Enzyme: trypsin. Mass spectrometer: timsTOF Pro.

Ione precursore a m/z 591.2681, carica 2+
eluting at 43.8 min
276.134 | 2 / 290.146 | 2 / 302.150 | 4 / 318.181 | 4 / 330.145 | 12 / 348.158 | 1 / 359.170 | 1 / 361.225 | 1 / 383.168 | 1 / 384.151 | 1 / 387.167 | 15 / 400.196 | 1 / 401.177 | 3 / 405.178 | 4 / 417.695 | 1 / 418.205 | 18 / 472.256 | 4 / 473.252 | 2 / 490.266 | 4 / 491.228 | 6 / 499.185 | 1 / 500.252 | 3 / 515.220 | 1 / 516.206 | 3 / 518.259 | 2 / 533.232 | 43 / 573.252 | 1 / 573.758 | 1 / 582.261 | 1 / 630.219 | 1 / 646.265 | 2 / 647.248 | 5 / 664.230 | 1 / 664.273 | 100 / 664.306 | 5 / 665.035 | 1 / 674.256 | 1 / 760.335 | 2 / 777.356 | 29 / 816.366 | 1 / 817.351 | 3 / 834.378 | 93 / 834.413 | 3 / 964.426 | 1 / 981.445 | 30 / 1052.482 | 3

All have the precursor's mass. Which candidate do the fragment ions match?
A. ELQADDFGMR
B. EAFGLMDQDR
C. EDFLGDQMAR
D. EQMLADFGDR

EAFGLMDQDR, listed as B. b and y ions matched to peaks: 1 for A, 13 for B, 1 for C and 2 for D.

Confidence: 0.99
Explained peaks: 276.134 = internal AFG; 290.146 = y2; 318.181 = internal FGL; 330.145 = b3-H2O; 348.158 = b3; 387.167 = b4-H2O; 400.196 = y3-H2O; 401.177 = y3-NH3; 405.178 = b4; 417.695 = y7++; 418.205 = y3; 490.266 = a5; 491.228 = y8++; 500.252 = b5-H2O; 515.220 = y4-H2O; 516.206 = y4-NH3; 518.259 = b5; 533.232 = y4; 582.261 = parent-H2O++; 646.265 = y5-H2O; 647.248 = y5-NH3; 664.273 = y5; 760.335 = y6-NH3; 777.356 = y6; 816.366 = y7-H2O; 817.351 = y7-NH3; 834.378 = y7; 964.426 = y8-NH3; 981.445 = y8; 1052.482 = y9